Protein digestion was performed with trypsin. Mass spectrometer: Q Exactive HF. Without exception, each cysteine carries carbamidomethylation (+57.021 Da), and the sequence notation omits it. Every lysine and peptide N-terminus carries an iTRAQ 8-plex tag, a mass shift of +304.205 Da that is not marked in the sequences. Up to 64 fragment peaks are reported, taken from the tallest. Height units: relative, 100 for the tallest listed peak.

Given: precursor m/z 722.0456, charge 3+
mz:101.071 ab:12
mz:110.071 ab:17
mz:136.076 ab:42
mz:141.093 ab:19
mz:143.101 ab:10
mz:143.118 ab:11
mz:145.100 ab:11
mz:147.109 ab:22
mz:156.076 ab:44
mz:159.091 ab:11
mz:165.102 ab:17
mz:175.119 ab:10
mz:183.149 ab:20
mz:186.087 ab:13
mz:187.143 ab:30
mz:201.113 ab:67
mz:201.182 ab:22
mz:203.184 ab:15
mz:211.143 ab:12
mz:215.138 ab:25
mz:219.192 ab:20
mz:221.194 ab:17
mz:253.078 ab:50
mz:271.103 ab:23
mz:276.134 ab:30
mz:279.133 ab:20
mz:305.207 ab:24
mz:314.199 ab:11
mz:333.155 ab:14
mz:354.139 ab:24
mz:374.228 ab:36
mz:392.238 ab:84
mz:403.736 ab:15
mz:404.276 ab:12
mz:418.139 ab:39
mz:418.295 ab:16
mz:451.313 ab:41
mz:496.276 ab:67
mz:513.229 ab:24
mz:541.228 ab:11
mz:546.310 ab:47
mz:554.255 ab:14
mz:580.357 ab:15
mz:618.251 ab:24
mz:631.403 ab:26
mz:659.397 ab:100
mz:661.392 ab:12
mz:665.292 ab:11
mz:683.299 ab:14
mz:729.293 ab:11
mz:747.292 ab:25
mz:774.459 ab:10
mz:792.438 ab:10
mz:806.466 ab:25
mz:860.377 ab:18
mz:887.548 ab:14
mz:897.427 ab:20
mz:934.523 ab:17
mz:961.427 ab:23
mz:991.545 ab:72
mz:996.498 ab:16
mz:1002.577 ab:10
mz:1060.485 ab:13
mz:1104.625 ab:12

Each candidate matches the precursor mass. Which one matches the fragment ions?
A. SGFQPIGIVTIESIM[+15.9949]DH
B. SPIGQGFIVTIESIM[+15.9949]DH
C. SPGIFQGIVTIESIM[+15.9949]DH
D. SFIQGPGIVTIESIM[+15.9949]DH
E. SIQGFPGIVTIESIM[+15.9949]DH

C
For the b and y ions, the match counts are 12 for A, 12 for B, 15 for C, 12 for D and 12 for E.

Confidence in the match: 99%
Peak assignments:
y1	156.076
y2	271.103
y3	418.139
y5	618.251
y6	747.292
y7	860.377
y8	961.427
y9	1060.485
b1	392.238
b3	546.310
b4	659.397
b5	806.466
b6	934.523
b7	991.545
b8	1104.625
y3-CH4SO	354.139
y5-CH4SO	554.255
y6-CH4SO	683.299
y6-H2O	729.293
y8-CH4SO	897.427
y9-CH4SO	996.498
a4	631.403
int FQG	333.155
Imm-Q	101.071
Imm-H	110.071